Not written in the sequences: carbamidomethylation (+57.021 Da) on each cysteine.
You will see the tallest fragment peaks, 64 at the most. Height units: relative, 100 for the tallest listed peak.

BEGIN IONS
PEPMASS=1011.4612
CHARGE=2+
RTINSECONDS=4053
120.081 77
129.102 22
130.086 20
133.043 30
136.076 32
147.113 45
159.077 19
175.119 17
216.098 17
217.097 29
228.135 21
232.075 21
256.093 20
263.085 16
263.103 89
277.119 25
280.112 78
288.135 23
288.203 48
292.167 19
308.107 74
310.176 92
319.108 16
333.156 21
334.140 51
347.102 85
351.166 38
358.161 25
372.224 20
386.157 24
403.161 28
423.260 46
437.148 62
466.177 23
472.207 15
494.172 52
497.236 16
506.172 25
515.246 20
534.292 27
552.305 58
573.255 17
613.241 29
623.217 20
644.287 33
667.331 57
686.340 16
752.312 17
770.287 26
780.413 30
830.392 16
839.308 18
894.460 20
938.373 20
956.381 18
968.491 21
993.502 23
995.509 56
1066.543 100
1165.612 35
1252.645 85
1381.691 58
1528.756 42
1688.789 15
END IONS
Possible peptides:
- FN(+0.98)ACFESVATNIDEIYK 99%
Calculated monoisotopic mass: 2020.9088 Da | Precursor error: -0.5 ppm | Intensity explained: 75% | Bonds covered: 15 of 16 | Protein: Structural maintenance of chromosomes protein 1A (SMC1A, Q14683) | Position in protein: 1070-1086 | Protein's organism: Homo sapiens | Order not fixed by the main ion series: F1-N2
Assigned peaks: 120.081 (immonium F), 129.102 (y1-H2O), 130.086 (y1-NH3), 133.043 (immonium C(cam)), 136.076 (immonium Y), 147.113 (y1), 216.098 (internal TN), 228.135 (internal NI), 232.075 (internal AC), 263.103 (b2), 277.119 (internal FE), 280.112 (internal CF-CO), 292.167 (y2-H2O), 308.107 (internal CF), 310.176 (y2), 334.140 (b3), 347.102 (internal N(+0.98)AC), 358.161 (internal IDE), 423.260 (y3), 437.148 (internal CFE), 466.177 (a4), 472.207 (internal NIDE), 494.172 (b4), 534.292 (y4-H2O), 552.305 (y4), 667.331 (y5), 770.287 (b6), 780.413 (y6), 839.308 (b7-H2O), 894.460 (y7), 938.373 (b8-H2O), 956.381 (b8), 995.509 (y8), 1066.543 (y9), 1165.612 (y10), 1252.645 (y11), 1381.691 (y12), 1528.756 (y13), 1688.789 (y14)

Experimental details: The sample analysed here came from Homo sapiens. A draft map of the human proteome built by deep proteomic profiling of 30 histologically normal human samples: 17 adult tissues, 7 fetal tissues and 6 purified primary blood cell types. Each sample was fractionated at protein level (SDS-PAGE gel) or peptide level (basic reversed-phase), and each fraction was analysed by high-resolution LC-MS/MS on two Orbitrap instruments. Experimental condition: clinical group: histologically normal; time: adult; material: CD4+ T cells; extract: basic reversed-phase peptide fractionation; method: basic reversed-phase fractionation, LTQ Orbitrap Elite; fraction: 09. Proteins were proteolysed with trypsin. Fragment ions were generated by HCD.